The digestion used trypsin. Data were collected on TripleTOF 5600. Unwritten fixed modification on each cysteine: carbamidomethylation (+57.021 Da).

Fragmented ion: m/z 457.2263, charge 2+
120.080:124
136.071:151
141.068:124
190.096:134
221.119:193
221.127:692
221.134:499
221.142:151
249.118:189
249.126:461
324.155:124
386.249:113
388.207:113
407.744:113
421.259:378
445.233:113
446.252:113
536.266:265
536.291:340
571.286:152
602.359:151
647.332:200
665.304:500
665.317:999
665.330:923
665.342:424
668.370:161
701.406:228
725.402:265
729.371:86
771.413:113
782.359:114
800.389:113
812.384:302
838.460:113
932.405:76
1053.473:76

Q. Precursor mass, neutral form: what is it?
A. Evaluating 2 × (m/z − 1.00728) gives 912.438 Da.

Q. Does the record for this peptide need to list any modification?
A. The answer is no.

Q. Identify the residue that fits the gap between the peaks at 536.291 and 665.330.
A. Difference 129.039, in line with glutamate (E) (residue mass 129.043).

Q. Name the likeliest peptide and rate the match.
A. TFEDFVR [90%]

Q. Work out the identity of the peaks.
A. 120.08 -> F immonium, 221.13 -> a2, 249.13 -> b2, 324.16 -> y5-18^2, 421.26 -> y3, 536.29 -> y4, 647.33 -> y5-18, 665.33 -> y5, 812.38 -> y6

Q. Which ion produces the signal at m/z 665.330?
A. It is y5 at m/z 665.330: the last 5 residues (EDFVR), charge 1+.

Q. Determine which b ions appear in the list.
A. b2.

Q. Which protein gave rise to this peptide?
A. Acetyl-CoA carboxylase 1 (ACACA, Q13085), residues 1241 to 1247.

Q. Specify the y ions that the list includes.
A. y3, y4, y5 and y6.